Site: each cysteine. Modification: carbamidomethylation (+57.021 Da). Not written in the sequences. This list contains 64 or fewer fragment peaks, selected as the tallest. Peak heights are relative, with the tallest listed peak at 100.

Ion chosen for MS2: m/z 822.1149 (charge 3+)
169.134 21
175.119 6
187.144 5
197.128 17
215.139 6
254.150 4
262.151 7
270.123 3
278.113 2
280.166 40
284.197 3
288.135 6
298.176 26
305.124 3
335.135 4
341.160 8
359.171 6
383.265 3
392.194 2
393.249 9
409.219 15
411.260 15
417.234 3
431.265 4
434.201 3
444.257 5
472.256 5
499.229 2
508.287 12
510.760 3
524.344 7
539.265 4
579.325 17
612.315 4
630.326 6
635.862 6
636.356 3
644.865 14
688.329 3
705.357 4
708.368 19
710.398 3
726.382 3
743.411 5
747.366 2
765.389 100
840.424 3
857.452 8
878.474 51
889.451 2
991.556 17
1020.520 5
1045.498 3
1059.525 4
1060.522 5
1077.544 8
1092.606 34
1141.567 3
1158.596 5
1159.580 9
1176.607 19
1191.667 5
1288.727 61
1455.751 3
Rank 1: WTAISALNYGVPVTLIGEAVFSR
Conf.: 0.99
Elemental formula: C115H178N28O32 | Calculated monoisotopic mass: 2463.3162 Da | Mass error: +2.7 ppm | Explained intensity: 91% | Backbone bonds with an ion: 20 of 22 | Protein match: 6-phosphogluconate dehydrogenase, decarboxylating (PSYICH_LOCUS13550, A0A9P0D8A9) | Residues the ladder does not order: W1-T2, S5-A6
Fragment assignments: 169.134 -> int(VP-CO) | 175.119 -> y1 | 187.144 -> int(TL-CO) | 197.128 -> int(VP) | 215.139 -> int(TL) | 254.150 -> int(GVP) | 262.151 -> y2 | 270.123 -> b2-H2O | 278.113 -> int(NY) | 280.166 -> int(PVT-H2O) | 284.197 -> int(LIG) | 288.135 -> b2 | 298.176 -> int(PVT) | 335.135 -> int(NYG) | 341.160 -> b3-H2O | 359.171 -> b3 | 392.194 -> y3-NH3 | 409.219 -> y3 | 411.260 -> int(PVTL) | 434.201 -> int(NYGV) | 444.257 -> a4 | 472.256 -> b4 | 508.287 -> y4 | 524.344 -> int(PVTLI) | 579.325 -> y5 | 612.315 -> b6-H2O | 630.326 -> b6 | 635.862 -> y12-H2O++ | 636.356 -> y12-NH3++ | 644.865 -> y12++ | 708.368 -> y6 | 743.411 -> b7 | 765.389 -> y7 | 840.424 -> b8-NH3 | 857.452 -> b8 | 878.474 -> y8 | 991.556 -> y9 | 1020.520 -> b9 | 1059.525 -> b10-H2O | 1077.544 -> b10 | 1092.606 -> y10 | 1158.596 -> b11-H2O | 1159.580 -> b11-NH3 | 1176.607 -> b11 | 1191.667 -> y11 | 1288.727 -> y12 | 1455.751 -> b14-H2O

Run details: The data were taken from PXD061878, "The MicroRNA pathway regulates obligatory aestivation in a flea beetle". The specimen is from Psylliodes chrysocephalus. Experimental condition: material: whole body, adult females (pool of 4). Proteolysis was carried out with trypsin. Acquisition: HCD on Q Exactive.